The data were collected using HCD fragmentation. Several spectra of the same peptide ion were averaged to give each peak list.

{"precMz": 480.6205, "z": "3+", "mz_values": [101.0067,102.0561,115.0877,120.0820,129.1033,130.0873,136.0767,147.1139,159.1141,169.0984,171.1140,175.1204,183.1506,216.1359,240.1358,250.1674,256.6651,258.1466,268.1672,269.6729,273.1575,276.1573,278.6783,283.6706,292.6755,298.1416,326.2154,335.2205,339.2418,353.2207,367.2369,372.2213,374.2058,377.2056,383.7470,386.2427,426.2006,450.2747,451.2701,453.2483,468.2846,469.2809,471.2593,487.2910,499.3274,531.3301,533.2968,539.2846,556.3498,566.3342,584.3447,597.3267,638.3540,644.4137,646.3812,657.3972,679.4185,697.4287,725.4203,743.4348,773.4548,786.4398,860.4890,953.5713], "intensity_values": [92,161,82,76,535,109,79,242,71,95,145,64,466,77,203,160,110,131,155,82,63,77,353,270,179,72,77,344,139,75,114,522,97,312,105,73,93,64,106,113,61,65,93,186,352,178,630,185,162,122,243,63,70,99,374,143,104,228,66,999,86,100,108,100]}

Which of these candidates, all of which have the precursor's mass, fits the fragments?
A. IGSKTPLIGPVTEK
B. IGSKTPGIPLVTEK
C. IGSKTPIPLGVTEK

IGSKTPIPLGVTEK, candidate C. Counting the matched b and y ions gives 13 for A, 10 for B and 15 for C.

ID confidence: 0.99
Marked peaks: {"147.1139": "y1", "276.1573": "y2", "377.2056": "y3", "533.2968": "y5", "646.3812": "y6", "743.4348": "y7", "372.2213": "y7++", "953.5713": "y9", "171.1140": "b2", "258.1466": "b3", "386.2427": "b4", "487.2910": "b5", "584.3447": "b6", "292.6755": "b6++", "697.4287": "b7", "129.1033": "y1-H2O", "130.0873": "y1-NH3", "725.4203": "y7-H2O", "468.2846": "y9-H2O++", "240.1358": "b3-H2O", "469.2809": "b5-H2O", "566.3342": "b6-H2O", "283.6706": "b6-H2O++", "679.4185": "b7-H2O", "556.3498": "a6", "216.1359": "int(SK)", "268.1672": "int(PLG)", "273.1575": "int(GSK)", "367.2369": "int(PLGV)", "374.2058": "int(GSKT)", "597.3267": "int(PLGVTE)", "102.0561": "imm(E)"}